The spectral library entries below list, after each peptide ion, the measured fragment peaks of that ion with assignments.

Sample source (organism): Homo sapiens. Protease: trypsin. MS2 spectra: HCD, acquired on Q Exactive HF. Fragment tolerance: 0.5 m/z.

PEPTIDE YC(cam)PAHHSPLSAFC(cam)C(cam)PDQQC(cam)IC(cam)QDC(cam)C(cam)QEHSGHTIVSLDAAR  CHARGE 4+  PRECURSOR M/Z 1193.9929
126.1 24
133.1 29
136.1 36 imm. Y
138.1 54
168.1 30
175.2 31 y1
178.2 22
181.2 53
186.1 32
204.1 92
317.2 100 y3
324.2 43 b2
341.1 34
373.2 20
432.3 20 y4
469.2 23
518.4 21
530.3 30
532.3 22 b9^2
566.9 27
603.3 29
611.3 34 b11^2 or b5-18
629.3 29 b5
632.4 74 y6
722.4 21
723.4 35
731.5 51 y7
732.4 27 y7 13C
740.3 22
766.2 31 b6
767.3 19 b6 13C
809.5 19
835.4 31 b7-18
836.5 40
837.5 24
844.6 37 y8
853.3 47 b7
854.3 26 b7 13C
945.5 50 y9
946.6 37 y9 13C
971.1 34 y17^2
1028.7 29 y18^2
1029.6 23
1082.6 22 y10
1083.7 27
1139.6 44 y11
1140.6 27 y11 13C
1146.6 33
1164.2 25
1172.5 21 y20^2
1173.2 43
1177.5 20
1221.6 23 b11
1226.6 63 y12
1227.6 36 y12 13C
1229.7 21
1309.3 32 y22^2
1310.2 20
1349.7 66
1350.6 38
1363.7 21 y13
1364.8 47
1365.8 21
1368.5 22 b12
Chance of being right: 0.99